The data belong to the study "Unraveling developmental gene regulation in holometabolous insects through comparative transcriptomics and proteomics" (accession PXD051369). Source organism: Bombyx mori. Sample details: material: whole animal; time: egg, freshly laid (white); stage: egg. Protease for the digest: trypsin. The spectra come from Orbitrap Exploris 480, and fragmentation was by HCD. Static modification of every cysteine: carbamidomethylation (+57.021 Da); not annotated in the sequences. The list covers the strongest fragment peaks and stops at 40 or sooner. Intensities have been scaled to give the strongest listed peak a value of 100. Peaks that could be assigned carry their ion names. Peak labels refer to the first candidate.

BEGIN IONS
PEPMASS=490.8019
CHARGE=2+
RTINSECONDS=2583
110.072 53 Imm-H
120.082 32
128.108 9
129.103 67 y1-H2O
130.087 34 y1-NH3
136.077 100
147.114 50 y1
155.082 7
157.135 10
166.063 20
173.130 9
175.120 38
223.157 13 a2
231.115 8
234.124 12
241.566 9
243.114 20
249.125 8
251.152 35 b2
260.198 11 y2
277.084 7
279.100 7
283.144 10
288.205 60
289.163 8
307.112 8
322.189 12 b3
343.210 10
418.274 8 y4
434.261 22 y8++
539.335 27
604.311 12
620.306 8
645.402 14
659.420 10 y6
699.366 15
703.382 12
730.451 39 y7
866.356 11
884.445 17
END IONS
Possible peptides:
1. LHALQTGLK: 99%
Mods: none
Formula: C44H77N13O12
Theoretical neutral mass: 979.5815 Da
Cleavages seen: 6 of 8
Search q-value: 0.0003
Precursor neutral mass: 979.589 Da